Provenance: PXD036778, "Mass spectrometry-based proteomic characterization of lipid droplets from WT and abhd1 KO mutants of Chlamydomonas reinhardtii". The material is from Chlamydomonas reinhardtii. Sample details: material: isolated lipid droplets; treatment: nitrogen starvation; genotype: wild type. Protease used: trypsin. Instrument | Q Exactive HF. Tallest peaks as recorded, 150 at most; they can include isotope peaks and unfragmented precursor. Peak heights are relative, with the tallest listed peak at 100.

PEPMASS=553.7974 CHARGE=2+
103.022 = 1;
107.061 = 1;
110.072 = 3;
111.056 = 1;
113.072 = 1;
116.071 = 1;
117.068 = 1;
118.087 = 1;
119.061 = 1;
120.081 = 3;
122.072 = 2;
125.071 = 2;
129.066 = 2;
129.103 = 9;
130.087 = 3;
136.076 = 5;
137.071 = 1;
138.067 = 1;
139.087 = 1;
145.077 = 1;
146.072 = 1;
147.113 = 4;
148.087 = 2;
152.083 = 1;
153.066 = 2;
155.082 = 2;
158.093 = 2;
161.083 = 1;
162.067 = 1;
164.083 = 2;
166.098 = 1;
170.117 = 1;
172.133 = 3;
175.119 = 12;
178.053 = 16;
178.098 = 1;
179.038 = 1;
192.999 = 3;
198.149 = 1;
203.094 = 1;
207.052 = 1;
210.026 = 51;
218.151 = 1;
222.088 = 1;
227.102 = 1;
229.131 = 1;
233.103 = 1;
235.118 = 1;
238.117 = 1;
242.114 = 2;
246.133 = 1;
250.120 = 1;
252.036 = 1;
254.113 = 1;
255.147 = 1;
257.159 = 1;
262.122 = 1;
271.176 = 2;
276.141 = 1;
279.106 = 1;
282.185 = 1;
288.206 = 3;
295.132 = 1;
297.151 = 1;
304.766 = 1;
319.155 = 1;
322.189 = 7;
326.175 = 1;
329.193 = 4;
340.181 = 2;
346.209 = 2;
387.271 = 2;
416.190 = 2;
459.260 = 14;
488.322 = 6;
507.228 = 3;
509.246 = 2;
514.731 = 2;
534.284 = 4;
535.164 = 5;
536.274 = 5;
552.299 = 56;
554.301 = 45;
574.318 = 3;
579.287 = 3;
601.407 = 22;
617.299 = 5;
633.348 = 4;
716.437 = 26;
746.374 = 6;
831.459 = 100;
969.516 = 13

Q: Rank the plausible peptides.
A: M(+15.99)KDDLTVLR
Match confidence: 0.99

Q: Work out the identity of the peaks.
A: 175.119 [y1]; 288.206 [y2]; 387.271 [y3]; 488.322 [y4]; 601.407 [y5]; 716.437 [y6]; 831.459 [y7]; 276.141 [b2]; 158.093 [y1-NH3]; 271.176 [y2-NH3]